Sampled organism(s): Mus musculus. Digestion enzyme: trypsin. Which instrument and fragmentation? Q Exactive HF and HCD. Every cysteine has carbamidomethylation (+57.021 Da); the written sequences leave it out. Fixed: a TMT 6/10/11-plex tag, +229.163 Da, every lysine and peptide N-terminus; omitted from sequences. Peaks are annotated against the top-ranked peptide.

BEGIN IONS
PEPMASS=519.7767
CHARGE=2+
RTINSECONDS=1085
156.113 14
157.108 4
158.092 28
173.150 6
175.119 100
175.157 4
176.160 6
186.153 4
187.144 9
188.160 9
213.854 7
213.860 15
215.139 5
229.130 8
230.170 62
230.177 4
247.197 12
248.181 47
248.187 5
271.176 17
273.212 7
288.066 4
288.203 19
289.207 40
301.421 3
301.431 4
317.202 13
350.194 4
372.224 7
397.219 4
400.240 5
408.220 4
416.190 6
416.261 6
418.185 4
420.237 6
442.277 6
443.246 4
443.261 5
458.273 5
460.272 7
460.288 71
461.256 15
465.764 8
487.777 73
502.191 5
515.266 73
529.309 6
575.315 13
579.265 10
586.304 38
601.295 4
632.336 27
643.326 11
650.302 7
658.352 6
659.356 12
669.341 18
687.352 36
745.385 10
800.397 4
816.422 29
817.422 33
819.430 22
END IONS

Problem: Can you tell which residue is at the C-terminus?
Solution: R = arginine.

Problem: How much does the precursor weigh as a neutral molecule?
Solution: Take the m/z, subtract 1.00728, multiply what remains by 2, and you get 1037.539 Da.

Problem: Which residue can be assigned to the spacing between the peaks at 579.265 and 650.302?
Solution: They sit 71.037 apart, and that matches alanine (A) (residue mass 71.037).

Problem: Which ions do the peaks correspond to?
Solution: 175.12 is y1+, 288.20 is y2+, 460.29 is y4+, 575.32 is y5+, 317.20 is b1+, 579.27 is b3+, 650.30 is b4+, 157.11 is y1-H2O+, 158.09 is y1-NH3+, 271.18 is y2-NH3+, 372.22 is y3-NH3+, 442.28 is y4-H2O+, 443.26 is y4-NH3+, 658.35 is y6-CH4SO+, 400.24 is b2-CH4SO+, 515.27 is b3-CH4SO+, 586.30 is b4-CH4SO+, 687.35 is b5-CH4SO+, 289.21 is a1+, 487.78 is precursor-CH4SO++, 230.17 is tag ion

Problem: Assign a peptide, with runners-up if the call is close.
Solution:
  SM[Oxidation]DATLR | 99%

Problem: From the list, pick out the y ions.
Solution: y1, y2, y4 and y5.